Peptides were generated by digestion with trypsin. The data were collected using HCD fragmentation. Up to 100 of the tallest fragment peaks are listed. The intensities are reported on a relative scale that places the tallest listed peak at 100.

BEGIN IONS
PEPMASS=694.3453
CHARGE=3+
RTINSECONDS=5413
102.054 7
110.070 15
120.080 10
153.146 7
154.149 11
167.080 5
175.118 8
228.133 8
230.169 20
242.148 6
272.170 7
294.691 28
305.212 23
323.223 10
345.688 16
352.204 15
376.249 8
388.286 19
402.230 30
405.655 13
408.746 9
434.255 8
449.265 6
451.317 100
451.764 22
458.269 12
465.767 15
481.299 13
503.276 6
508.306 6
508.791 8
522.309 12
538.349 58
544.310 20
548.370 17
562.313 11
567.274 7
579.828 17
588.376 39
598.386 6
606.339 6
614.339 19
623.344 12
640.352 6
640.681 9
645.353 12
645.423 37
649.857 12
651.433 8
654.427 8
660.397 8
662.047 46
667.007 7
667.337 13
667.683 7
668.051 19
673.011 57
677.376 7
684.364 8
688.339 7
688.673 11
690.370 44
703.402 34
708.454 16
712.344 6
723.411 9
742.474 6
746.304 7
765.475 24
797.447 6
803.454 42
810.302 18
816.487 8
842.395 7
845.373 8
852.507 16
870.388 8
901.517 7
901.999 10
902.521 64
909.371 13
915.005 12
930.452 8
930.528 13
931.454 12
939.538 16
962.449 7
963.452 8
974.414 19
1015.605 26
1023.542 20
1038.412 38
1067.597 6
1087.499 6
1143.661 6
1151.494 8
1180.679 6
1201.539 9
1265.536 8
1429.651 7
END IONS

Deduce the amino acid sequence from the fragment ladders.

Precursor at m/z 694.3453 and 3+, hence neutral mass 2080.014 Da.

y series | from C-terminus | start H2O + H+ (19.018):
y1 451.317: +432.299 = K(+304.21)
y2 588.376: +137.059 = H
y3 703.402: +115.026 = D
y4 816.487: +113.085 = L/I
y5 930.528: +114.041 = N
Last y ion to MH+: 1150.49 = unidentified residues

b series read N-terminus first; origin at a proton (1.007):
b2 567.274: +566.267 = a gap that fits D + M(+15.99), after taking off the terminal +304.21 (order open)
b3 810.302: +243.028 = Y(+79.97)
b4 909.371: +99.069 = V
b5 1038.412: +129.041 = E
b6 1151.494: +113.082 = L/I
b7 1265.536: +114.042 = N

Together the steps give <566.267>Y[Phospho]VELNLDHK[TMTpro], with each open stretch written as its mass. L stands for leucine or isoleucine, which have the same mass.

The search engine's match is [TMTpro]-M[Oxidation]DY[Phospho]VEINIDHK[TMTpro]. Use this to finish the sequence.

The gap of 566.267 is [TMTpro]-M[Oxidation]D, calculated 566.269.
Peptide mass: 2080.020 Da (calculated).

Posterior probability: 0.99
Ions assigned:
| m/z | ion |
|---|---|
| 451.317 | y1 |
| 588.376 | y2 |
| 294.691 | y2^2 |
| 703.402 | y3 |
| 352.204 | y3^2 |
| 816.487 | y4 |
| 408.746 | y4^2 |
| 930.528 | y5 |
| 465.767 | y5^2 |
| 522.309 | y6^2 |
| 567.274 | b2 |
| 810.302 | b3 |
| 909.371 | b4 |
| 1038.412 | b5 |
| 1151.494 | b6 |
| 1265.536 | b7 |
| 503.276 | b2-CH4SO |
| 746.304 | b3-CH4SO |
| 845.373 | b4-CH4SO |
| 974.414 | b5-CH4SO |
| 1087.499 | b6-CH4SO |
| 1201.539 | b7-CH4SO |
| 1429.651 | b9-CH4SO |
| 673.011 | p-CH4SO^3 |
| 688.339 | p-H2O^3 |
| 688.673 | p-NH3^3 |
| 102.054 | imm E |
| 110.070 | imm H |
| 305.212 | cleaved tag |